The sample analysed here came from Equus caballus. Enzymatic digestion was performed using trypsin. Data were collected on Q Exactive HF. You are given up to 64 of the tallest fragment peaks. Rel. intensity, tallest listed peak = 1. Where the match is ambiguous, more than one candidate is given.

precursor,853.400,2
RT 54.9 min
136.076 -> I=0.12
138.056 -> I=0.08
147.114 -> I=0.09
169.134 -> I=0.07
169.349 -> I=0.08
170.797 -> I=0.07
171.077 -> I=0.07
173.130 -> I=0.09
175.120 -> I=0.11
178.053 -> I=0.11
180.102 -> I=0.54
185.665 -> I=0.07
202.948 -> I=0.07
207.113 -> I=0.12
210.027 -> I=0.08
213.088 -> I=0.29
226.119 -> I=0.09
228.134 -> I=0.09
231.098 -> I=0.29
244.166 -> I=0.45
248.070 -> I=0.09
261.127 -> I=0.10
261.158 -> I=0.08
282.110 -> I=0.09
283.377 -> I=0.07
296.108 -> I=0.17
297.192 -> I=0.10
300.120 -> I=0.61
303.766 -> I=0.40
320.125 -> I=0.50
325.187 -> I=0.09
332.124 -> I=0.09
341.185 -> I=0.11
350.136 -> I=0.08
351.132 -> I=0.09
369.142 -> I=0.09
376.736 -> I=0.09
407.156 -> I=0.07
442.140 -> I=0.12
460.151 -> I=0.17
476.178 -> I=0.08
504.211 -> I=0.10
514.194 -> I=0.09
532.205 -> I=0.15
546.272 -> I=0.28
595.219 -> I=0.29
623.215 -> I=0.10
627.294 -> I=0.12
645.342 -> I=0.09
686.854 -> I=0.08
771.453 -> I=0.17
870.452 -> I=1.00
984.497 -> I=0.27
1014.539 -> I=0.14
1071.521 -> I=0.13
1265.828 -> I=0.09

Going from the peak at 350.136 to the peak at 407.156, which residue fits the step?
Taking the difference yields 57.020, in agreement with glycine (G), residue mass 57.021.

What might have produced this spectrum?
  DSFGDLSNPGAVMGNPK, probability 0.99

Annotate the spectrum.
147.114 = y1; 244.166 = y2; 546.272 = y5; 645.342 = y6; 870.452 = y9; 984.497 = y10; 1071.521 = y11; 350.136 = b3; 407.156 = b4; 341.185 = y3-NH3; 332.124 = b3-H2O; 226.119 = int(PGA); 228.134 = int(GAV); 320.125 = int(FGD); 325.187 = int(PGAV)

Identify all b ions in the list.
b3 and b4.

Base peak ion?
The peak at m/z 870.452 is the ion y9, which here means the last 9 residues (PGAVMGNPK), charge 1+.

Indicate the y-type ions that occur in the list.
y1, y2, y5, y6, y9, y10 and y11.